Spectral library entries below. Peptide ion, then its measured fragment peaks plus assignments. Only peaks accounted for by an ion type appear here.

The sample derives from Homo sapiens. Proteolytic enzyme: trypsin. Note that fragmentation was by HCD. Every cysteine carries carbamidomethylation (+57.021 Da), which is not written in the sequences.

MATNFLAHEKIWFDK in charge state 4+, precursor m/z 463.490
```
110.072(35) [immonium H]
120.081(67) [immonium F]
129.103(38) [y1-H2O]
130.087(30) [y1-NH3]
145.098(33) [internal AT-CO]
147.113(42) [y1]
155.082(11) [internal AT-H2O]
159.092(26) [immonium W]
173.093(23) [internal AT]
175.091(76) [a2]
198.088(10) [internal TN-H2O]
203.086(25) [b2]
209.105(33) [internal AH]
216.099(43) [internal TN]
233.166(18) [internal FL-CO]
234.125(33) [internal NF-CO]
261.161(12) [internal FL]
262.118(16) [internal NF]
262.141(61) [y2]
267.110(17) [internal HE]
338.147(17) [internal AHE]
363.167(14) [internal TNF]
375.204(18) [internal NFL]
395.205(10) [internal HEK]
409.210(55) [y3]
466.243(13) [internal AHEK]
551.790(81) [y8^2]
587.309(100) [y9^2]
595.289(70) [y4]
643.851(59) [y10^2]
708.374(40) [y5]
717.385(84) [y11^2]
765.894(23) [y12-NH3^2]
774.406(65) [y12^2]
824.929(16) [y13^2]
836.468(33) [y6]
965.510(52) [y7]
1102.574(28) [y8]
1173.611(31) [y9]
```
Confidence: 0.99

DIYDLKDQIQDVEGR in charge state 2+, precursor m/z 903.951
```
136.076(33) [immonium Y]
175.119(12) [y1]
201.123(56) [a2]
229.119(42) [b2]
232.141(19) [y2]
279.099(8) [internal YD]
361.185(18) [y3]
460.252(15) [y4]
507.209(69) [b4]
575.277(19) [y5]
594.304(18) [y10^2]
620.292(16) [b5]
650.849(56) [y11^2]
703.339(40) [y6]
708.364(11) [y12^2]
789.893(64) [y13^2]
816.417(35) [y7]
863.427(14) [b7]
894.934(12) [precursor-H2O^2]
944.480(32) [y8]
1059.507(100) [y9]
1187.594(77) [y10]
1415.702(18) [y12]
1578.780(18) [y13]
```
Confidence: 0.99

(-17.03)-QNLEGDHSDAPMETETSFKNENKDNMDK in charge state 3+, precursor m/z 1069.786
```
110.071(18) [immonium H]
120.080(16) [immonium F]
129.102(57) [y1-H2O]
130.087(8) [y1-NH3]
147.113(19) [y1]
213.087(10) [internal ET-H2O]
225.098(9) [internal HS]
229.101(10) [internal PM]
231.098(8) [internal ET]
244.129(7) [y2-H2O]
262.139(36) [y2]
276.171(10) [internal FK]
311.171(16) [a3]
339.166(26) [b3]
358.143(22) [internal PME]
393.179(15) [y3]
468.209(11) [b4]
507.223(35) [y4]
554.240(7) [y9^2]
574.232(10) [b11^2]
618.287(8) [y10^2]
622.251(23) [y5]
749.318(15) [a7]
750.338(9) [y6]
777.312(17) [b7]
785.857(11) [y13^2]
864.380(9) [y7]
961.356(9) [b9-H2O]
979.376(40) [b9]
993.425(10) [y8]
1032.392(8) [b10-H2O]
1050.411(100) [b10]
1064.108(14) [precursor-NH3^3]
1079.470(21) [y18^2]
1089.448(8) [y9-H2O]
1090.446(10) [y9-NH3]
1107.473(46) [y9]
1114.976(7) [y19^2]
1216.015(9) [y21^2]
1218.531(7) [y10-NH3]
1235.568(19) [y10]
1278.502(28) [b12]
1284.542(7) [y22^2]
1382.620(13) [y11]
1407.545(24) [b13]
1452.625(7) [y12-NH3]
1469.644(11) [y12]
1470.657(14) [y12 isotope]
1490.566(9) [b14-H2O]
1508.572(7) [b14]
1570.690(8) [y13]
```
Confidence: 0.99